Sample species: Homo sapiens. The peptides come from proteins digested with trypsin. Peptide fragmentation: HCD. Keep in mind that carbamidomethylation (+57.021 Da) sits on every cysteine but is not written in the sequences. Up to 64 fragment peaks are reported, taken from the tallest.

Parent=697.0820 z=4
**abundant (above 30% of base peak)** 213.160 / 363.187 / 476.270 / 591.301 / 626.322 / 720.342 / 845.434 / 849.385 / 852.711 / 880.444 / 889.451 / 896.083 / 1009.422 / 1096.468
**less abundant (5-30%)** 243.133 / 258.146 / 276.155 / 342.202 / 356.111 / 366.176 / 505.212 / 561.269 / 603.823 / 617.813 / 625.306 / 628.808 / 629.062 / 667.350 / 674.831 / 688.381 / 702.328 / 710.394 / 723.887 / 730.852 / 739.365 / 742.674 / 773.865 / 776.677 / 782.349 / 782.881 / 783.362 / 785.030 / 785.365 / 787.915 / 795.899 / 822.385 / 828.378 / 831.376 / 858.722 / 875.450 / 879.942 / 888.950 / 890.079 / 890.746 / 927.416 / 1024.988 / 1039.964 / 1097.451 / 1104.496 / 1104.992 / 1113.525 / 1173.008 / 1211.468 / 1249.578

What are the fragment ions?
276.155	y2 +EK
363.187	y3 +S
476.270	y4 +L
591.301	y5 +D
720.342	y6 +E
849.385	y7 +E
1009.422	y8 +C
505.212	y8²⁺
1211.468	y10 +DS
1039.964	y17²⁺
1104.496	y18²⁺ +E
1173.008	y19²⁺ +H
782.349	y19³⁺
896.083	y22³⁺ +LEV
213.160	b2 +VL
342.202	b3 +E
667.350	b11²⁺
723.887	b12²⁺ +L
787.915	b13²⁺ +Q
845.434	b14²⁺ +D
888.950	b15²⁺ +S
258.146	y2-H2O
702.328	y6-H2O
831.376	y7-H2O
879.942	b15-H2O²⁺
880.444	b15-NH3²⁺
1024.988	b17-NH3²⁺
243.133	int. LE
366.176	int. EVH
889.451	b15²⁺ isotope

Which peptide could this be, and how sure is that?
VLEVHENLDRQLQDSCEEDLSEK
Est. probability: 0.99
Also possible: nothing close

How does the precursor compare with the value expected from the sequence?
That is an error of +4.2 ppm, since the calculated m/z is 697.0791.

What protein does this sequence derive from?
Coiled-coil domain-containing protein 85C (CCDC85C, A6NKD9), residues 358 to 380.